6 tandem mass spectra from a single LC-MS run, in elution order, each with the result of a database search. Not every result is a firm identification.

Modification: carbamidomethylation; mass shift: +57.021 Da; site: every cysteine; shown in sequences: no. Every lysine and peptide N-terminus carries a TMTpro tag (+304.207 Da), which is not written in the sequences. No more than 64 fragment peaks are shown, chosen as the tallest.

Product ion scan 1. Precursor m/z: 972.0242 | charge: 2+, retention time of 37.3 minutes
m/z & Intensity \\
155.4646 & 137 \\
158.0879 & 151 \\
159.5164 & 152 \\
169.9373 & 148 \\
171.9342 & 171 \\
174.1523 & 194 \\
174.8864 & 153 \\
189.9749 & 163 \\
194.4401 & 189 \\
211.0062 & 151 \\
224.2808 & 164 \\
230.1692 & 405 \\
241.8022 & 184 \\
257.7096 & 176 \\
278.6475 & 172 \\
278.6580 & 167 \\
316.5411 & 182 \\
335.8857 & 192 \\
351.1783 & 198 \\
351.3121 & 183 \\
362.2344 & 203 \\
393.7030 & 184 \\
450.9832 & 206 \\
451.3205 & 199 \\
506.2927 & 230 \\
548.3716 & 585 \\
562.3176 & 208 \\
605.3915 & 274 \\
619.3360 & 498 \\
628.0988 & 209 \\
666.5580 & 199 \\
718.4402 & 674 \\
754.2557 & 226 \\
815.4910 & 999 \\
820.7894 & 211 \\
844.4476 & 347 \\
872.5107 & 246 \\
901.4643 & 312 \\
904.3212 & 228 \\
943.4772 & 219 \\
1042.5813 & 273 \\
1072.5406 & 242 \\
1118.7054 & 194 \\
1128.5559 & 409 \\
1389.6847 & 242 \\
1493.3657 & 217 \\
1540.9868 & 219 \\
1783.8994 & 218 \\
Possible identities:
  GP(ox)SGPQGP(ox)GGPP(ox)GPK: likely, 75%
Measured neutral mass: 1942.034 Da
Explained peaks: b1 = 362.23; y1 = 451.32; y2 = 548.37; b3 = 562.32; y3 = 605.39; b4 = 619.34; y4 = 718.44; y5 = 815.49; b6 = 844.45; y6 = 872.51; b7 = 901.46; y8 = 1042.58; b10 = 1128.56

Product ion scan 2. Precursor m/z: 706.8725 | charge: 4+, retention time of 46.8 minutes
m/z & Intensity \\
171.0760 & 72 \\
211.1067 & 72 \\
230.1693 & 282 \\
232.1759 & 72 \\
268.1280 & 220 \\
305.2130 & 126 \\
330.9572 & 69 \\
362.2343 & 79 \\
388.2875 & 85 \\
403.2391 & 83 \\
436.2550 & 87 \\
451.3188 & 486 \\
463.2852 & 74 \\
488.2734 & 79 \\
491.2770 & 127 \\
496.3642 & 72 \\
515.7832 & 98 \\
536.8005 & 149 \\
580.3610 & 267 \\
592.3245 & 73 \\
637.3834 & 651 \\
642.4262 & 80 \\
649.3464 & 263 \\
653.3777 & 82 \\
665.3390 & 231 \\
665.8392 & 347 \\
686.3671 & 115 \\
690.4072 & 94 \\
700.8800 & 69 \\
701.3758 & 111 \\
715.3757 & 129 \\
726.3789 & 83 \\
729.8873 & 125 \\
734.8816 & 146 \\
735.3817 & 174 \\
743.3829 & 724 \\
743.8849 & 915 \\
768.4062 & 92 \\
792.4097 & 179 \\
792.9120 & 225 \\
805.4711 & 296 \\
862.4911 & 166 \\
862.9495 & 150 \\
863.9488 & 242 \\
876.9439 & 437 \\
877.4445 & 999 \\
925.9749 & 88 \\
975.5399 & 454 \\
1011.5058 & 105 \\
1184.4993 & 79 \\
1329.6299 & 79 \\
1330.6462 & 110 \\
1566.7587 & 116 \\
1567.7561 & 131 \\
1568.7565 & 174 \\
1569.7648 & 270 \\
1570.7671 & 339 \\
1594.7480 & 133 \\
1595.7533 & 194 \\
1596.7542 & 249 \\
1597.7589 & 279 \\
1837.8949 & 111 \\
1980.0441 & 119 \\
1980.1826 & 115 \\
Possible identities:
  GETGPAGRP(ox)GEVGPP(ox)GPP(ox)GPAGEK: likely, 70%
Measured neutral mass: 2823.461 Da
Explained peaks: int GPP(ox) = 268.13; intact tag = 305.21; b1 = 362.23; y5^2 = 403.24; y1 = 451.32; a2 = 463.29; y7^2 = 488.27; b2 = 491.28; b8^2 = 515.78; y8^2 = 536.80; y2 = 580.36; b3 = 592.32; y3 = 637.38; b4 = 649.35; b11^2 = 665.34; b11^2 isotope = 665.84; y4-18 = 690.41; b13^2 = 743.38; b13^2 isotope = 743.88; y5 = 805.47; y6 = 862.49; b16^2 = 876.94; y7 = 975.54

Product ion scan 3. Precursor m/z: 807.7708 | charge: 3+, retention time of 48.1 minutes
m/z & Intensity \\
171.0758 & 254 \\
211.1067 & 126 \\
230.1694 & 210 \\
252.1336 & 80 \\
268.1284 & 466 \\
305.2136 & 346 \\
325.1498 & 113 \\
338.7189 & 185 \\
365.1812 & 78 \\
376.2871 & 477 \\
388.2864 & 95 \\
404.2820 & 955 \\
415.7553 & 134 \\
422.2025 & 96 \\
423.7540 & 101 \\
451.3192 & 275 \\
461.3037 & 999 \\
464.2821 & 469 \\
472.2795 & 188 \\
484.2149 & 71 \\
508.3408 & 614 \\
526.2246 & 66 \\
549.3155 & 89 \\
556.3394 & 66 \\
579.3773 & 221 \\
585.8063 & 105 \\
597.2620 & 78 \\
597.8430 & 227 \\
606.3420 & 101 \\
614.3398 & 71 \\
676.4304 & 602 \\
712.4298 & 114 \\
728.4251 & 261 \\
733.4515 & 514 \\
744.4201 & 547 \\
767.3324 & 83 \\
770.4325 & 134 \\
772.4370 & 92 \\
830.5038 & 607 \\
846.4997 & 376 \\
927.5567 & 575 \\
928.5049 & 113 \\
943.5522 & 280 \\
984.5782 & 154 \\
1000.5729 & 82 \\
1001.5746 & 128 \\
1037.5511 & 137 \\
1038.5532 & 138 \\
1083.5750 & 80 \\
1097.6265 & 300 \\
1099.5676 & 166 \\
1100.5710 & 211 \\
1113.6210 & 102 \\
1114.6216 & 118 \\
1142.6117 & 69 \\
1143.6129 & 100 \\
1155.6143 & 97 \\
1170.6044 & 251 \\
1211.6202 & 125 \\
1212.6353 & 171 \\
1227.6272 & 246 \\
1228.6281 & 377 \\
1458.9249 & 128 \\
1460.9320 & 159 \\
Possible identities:
  VGP(ox)P(ox)GPSGNAGPP(ox)GPPGPAGK: possible, 45%
  VGP(ox)P(ox)GPSGNAGPPGPP(ox)GPAGK: unlikely, 15%
  VGPP(ox)GP(ox)SGNAGPP(ox)GPPGPAGK: unlikely, 10%
The site of the modification is ambiguous.
Measured neutral mass: 2420.291 Da
Explained peaks, assuming the first: int GP(ox) = 171.08; int PP(ox) = 211.11; int GPP = 252.13; int P(ox)GP = 268.13; intact tag = 305.21; int GPP(ox)G = 325.15; y4^2 = 338.72; int PP(ox)GP = 365.18; a1 = 376.29; b1 = 404.28; y6^2 = 415.76; int P(ox)GPPG = 422.20; y1 = 451.32; b2 = 461.30; y7^2 = 464.28; int PSGNAG = 484.21; y2 = 508.34; int P(ox)GPSGN = 526.22; y9^2 = 549.32; b3-18 = 556.34; y3 = 579.38; y10^2 = 597.84; y4 = 676.43; y5 = 733.45; b5 = 744.42; y6 = 830.50; y7 = 927.56; b7 = 928.50; y8 = 984.58; y9 = 1097.63; b9 = 1099.57; b9 isotope = 1100.57; a10 = 1142.61; b10 = 1170.60; b11 = 1227.63

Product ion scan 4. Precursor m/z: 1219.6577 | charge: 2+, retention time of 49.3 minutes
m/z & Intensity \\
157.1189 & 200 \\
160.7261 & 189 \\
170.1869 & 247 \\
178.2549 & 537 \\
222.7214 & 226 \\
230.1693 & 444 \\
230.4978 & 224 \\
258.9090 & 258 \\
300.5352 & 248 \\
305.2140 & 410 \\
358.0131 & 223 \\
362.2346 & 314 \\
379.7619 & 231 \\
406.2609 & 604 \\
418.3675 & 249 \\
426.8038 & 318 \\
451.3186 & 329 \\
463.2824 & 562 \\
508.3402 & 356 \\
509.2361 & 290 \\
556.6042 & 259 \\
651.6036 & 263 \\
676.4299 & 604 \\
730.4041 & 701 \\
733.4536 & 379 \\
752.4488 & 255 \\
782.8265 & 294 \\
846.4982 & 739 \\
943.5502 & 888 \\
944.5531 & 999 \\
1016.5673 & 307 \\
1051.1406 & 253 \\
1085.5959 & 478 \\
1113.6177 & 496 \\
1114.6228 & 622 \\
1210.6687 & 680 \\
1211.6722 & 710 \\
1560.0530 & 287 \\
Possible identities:
  TGPP(ox)GPSGISGPP(ox)GPP(ox)GPAGK: likely, 70%
Measured neutral mass: 2437.301 Da
Explained peaks: intact tag = 305.21; b1 = 406.26; y1 = 451.32; b2 = 463.28; y2 = 508.34; int PP(ox)GPSG = 509.24; y4 = 676.43; b5 = 730.40; y5 = 733.45; y6 = 846.50; y7 = 943.55; y7 isotope = 944.55; y9 = 1113.62; y9 isotope = 1114.62; y10 = 1210.67; y10 isotope = 1211.67

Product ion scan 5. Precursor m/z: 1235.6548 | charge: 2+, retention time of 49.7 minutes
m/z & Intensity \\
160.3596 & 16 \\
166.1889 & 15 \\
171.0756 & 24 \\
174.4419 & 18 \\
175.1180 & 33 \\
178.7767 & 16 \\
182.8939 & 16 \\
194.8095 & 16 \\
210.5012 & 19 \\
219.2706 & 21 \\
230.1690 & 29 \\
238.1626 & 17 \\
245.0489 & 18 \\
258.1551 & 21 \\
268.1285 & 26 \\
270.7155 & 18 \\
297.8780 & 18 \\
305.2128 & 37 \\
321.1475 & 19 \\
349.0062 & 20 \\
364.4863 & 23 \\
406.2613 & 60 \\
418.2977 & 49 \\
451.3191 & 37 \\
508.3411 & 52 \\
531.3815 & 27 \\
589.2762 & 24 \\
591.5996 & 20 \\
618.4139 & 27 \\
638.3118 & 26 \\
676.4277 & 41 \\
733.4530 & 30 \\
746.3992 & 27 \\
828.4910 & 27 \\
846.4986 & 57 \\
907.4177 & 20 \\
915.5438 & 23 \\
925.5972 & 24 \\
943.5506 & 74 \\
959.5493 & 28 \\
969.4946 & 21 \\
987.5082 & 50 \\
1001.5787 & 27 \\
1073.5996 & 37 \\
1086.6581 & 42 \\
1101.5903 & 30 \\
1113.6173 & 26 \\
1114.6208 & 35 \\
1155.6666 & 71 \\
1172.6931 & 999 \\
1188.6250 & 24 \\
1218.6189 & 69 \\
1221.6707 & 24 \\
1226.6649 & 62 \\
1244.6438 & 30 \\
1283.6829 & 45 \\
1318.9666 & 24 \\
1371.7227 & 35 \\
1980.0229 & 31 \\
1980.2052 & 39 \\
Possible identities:
  TGP(ox)P(ox)GPSGISGP(ox)P(ox)GPP(ox)GPAGK: likely, 65%
Measured neutral mass: 2469.295 Da
Explained peaks: int P(ox)GP = 268.13; intact tag = 305.21; b1 = 406.26; y1 = 451.32; y2 = 508.34; y4 = 676.43; y5 = 733.45; b5 = 746.40; y6 = 846.50; y7 = 943.55; b8-18 = 969.49; b8 = 987.51; y9 = 1113.62; y9 isotope = 1114.62; y10 = 1226.66; b11 = 1244.64; y11 = 1283.68

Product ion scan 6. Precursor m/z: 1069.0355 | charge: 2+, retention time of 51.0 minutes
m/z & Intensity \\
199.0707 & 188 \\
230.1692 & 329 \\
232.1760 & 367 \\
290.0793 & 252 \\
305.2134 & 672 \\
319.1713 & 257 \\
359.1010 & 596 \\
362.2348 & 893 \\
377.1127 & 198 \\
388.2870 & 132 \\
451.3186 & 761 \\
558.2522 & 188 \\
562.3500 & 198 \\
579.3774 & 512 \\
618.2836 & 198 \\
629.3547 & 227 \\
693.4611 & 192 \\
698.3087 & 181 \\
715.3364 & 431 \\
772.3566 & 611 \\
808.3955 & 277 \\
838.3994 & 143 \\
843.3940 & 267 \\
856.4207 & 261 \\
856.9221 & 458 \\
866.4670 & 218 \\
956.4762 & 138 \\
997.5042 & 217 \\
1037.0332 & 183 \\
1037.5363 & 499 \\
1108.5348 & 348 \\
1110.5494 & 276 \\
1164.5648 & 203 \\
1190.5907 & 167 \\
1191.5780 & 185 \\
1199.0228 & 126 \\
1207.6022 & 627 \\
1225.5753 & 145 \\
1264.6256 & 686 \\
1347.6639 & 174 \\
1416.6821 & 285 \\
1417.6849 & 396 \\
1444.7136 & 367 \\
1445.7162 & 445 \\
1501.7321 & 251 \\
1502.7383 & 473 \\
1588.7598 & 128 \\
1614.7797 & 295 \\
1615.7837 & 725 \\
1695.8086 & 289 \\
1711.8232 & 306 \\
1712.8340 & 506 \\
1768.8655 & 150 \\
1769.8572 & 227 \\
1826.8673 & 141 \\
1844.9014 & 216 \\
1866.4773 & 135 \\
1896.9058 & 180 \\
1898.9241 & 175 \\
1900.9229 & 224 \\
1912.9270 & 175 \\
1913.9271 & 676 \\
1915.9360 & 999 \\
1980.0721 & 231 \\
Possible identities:
  GPP(ox)GPM(ox)GPPGLAGPP(ox)GESGR: possible, 45%
  GPP(ox)GP(ox)MGPPGLAGPP(ox)GESGR: unlikely, 20%
The site of the modification is ambiguous.
Measured neutral mass: 2136.056 Da
Explained peaks, assuming the first: intact tag = 305.21; y3 = 319.17; b1 = 362.23; y6 = 618.28; b4 = 629.35; y7-17 = 698.31; y7 = 715.34; y8 = 772.36; y9 = 843.39; b7-64 = 866.47; y10 = 956.48; precursor-64^2 = 1037.03; y12 = 1110.55; y13 = 1207.60; y14 = 1264.63; y15-64 = 1347.66; y16-64 = 1444.71; y16-64 isotope = 1445.72; y17-64 = 1501.73; y18-64 = 1614.78

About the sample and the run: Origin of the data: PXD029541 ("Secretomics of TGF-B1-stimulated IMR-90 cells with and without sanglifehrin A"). This sample is of Homo sapiens origin. The study asks whether the natural product sanglifehrin A, which targets the collagen chaperone cyclophilin B, reduces collagen secretion by activated myofibroblasts. The secreted proteins of TGF-beta1-stimulated IMR-90 lung fibroblasts, with and without sanglifehrin A, were profiled by TMT-labelled quantitative proteomics. Each run holds a fraction of one multiplexed pool. Conditioned medium (secretome) of IMR-90 fibroblasts; trypsin digestion, TMT labelling, pooling and fractionation; LC-MS/MS on an Orbitrap Fusion Lumos. The sample: strain: IMR-90; material: lung fibroblast culture supernatant (secretome); method: TMT multiplexed, Orbitrap Fusion Lumos; extract: tryptic peptides. Protease for the digest: trypsin.